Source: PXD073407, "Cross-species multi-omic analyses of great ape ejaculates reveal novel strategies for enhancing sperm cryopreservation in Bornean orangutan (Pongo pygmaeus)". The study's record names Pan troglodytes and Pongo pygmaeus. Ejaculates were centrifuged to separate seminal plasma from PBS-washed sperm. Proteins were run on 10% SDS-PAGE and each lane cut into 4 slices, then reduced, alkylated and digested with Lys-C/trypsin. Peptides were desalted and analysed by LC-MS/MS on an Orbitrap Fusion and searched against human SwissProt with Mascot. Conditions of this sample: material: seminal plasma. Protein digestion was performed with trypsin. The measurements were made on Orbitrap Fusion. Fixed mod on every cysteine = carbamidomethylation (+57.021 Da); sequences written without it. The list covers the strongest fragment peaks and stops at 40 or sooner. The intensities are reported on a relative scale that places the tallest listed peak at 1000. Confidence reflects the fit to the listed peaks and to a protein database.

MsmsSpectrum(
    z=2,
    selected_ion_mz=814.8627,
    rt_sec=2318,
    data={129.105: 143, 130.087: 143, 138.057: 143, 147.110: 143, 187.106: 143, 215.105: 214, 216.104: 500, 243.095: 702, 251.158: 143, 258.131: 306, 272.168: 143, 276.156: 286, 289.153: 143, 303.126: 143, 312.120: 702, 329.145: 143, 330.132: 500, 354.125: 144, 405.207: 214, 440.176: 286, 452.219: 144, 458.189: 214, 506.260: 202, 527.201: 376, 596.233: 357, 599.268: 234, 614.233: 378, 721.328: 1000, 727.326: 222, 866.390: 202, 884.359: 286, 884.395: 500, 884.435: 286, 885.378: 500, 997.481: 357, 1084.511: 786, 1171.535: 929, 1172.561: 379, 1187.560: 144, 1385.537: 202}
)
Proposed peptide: [Formyl]-DVSQSSIYSQTEEK
Confidence: strong
Alternative assignments: DVS[Formyl]QSSIYSQTEEK [very weak]
Modifications: formylation on the N-terminus
Elemental formula: C67H105N17O30
Monoisotopic mass: 1627.7213 Da
Measured neutral mass: 1627.711 Da
Assigned peaks for the first candidate: y(6) = 721.328, y(10) = 1171.535, y(9) = 1084.511, b(2) = 243.095, b(3)-H2O = 312.120, b(3) = 330.132, y(7) = 884.395, b(6)-H2O = 614.233, b(5)-H2O = 527.201, y(8) = 997.481, y(2) = 276.156, b(4)-H2O = 440.176, b(7)-H2O = 727.326, a(2) = 215.105, b(4) = 458.189, y(7)-H2O = 866.390, y(1)-NH3 = 130.087, y(1) = 147.110, internal VS = 187.106